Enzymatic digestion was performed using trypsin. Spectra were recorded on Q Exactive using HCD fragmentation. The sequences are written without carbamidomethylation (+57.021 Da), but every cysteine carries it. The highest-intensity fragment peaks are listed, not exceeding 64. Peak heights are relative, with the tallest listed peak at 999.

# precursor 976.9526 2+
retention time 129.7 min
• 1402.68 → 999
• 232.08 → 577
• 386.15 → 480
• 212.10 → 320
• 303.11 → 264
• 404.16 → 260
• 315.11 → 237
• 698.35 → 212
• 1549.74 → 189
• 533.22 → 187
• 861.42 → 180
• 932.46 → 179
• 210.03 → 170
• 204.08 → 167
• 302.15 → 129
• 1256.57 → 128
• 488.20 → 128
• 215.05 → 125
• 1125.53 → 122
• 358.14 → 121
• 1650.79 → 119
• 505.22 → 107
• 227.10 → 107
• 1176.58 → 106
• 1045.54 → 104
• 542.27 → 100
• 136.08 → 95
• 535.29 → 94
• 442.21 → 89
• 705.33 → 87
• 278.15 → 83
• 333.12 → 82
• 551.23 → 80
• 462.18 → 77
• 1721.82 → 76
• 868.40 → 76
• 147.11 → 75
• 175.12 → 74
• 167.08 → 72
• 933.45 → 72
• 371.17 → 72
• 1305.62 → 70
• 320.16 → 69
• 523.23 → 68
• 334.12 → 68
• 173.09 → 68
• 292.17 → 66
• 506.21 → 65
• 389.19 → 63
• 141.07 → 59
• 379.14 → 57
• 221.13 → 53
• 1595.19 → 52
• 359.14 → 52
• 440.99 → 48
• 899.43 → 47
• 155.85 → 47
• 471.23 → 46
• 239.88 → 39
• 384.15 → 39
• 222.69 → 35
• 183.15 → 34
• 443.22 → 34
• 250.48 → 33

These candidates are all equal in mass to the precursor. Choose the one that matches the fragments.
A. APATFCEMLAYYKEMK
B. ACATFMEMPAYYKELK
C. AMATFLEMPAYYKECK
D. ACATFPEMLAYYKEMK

D, i.e. ACATFPEMLAYYKEMK. Matches (b and y ions) = 9 for A, 10 for B, 1 for C and 17 for D.

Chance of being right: 99%
Ions assigned:
| m/z | ion |
|---|---|
| 136.08 | immonium Y |
| 147.11 | y1 |
| 173.09 | int AT |
| 204.08 | a2 |
| 227.10 | int PE |
| 232.08 | b2 |
| 278.15 | y2 |
| 292.17 | int YK |
| 302.15 | int ATF-H2O |
| 303.11 | b3 |
| 315.11 | int CAT-H2O |
| 320.16 | int ATF |
| 333.12 | int CAT |
| 358.14 | int PEM |
| 386.15 | b4-H2O |
| 389.19 | y3-H2O |
| 404.16 | b4 |
| 471.23 | int PEML |
| 523.23 | a5 |
| 533.22 | b5-H2O |
| 535.29 | y4 |
| 542.27 | int PEMLA |
| 551.23 | b5 |
| 698.35 | y5 |
| 705.33 | int PEMLAY |
| 861.42 | y6 |
| 932.46 | y7 |
| 1045.54 | y8 |
| 1176.58 | y9 |
| 1305.62 | y10 |
| 1402.68 | y11 |
| 1549.74 | y12 |
| 1650.79 | y13 |
| 1721.82 | y14 |